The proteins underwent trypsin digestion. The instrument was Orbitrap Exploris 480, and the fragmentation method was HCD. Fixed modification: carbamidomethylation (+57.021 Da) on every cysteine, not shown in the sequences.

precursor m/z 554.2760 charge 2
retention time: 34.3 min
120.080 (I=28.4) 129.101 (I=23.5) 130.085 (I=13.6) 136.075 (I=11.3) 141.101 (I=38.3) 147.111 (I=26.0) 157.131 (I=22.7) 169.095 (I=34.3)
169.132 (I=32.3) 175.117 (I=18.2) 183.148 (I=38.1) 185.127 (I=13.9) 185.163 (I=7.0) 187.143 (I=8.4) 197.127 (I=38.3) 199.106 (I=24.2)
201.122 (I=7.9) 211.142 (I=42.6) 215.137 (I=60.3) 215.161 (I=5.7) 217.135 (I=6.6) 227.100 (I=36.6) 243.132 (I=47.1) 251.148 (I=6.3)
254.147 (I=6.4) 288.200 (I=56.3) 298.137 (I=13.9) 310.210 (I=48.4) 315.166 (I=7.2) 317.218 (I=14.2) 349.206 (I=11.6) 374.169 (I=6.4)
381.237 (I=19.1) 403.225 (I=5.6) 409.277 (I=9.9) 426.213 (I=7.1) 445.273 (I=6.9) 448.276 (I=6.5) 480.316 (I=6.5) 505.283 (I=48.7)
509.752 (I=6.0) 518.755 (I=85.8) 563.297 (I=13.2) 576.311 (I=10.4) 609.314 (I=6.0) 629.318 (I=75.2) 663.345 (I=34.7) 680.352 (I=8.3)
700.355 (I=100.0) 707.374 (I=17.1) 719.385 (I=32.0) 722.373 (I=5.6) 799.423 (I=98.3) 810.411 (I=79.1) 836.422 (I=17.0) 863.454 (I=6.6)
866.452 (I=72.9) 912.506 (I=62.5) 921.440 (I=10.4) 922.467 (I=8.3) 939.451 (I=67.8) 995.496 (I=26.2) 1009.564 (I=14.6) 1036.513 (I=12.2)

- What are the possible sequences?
    APEFSMQGLK 90%

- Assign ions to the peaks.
  120.080 -> imm(F), 129.101 -> y1-H2O, 130.085 -> y1-NH3, 141.101 -> a2, 147.111 -> y1, 169.095 -> b2, 298.137 -> b3, 317.218 -> y3, 374.169 -> int PEF, 445.273 -> y4, 509.752 -> y9-H2O++, 518.755 -> y9++, 576.311 -> y5, 663.345 -> y6, 810.411 -> y7, 921.440 -> y8-H2O, 939.451 -> y8, 1036.513 -> y9
Looks chimeric with: VPLVAPEDLR [z=2] - 175.117 -> y1, 197.127 -> b2, 288.200 -> y2, 310.210 -> b3, 403.225 -> y3, 409.277 -> b4, 480.316 -> b5, 629.318 -> y5, 700.355 -> y6, 799.423 -> y7, 912.506 -> y8, 1009.564 -> y9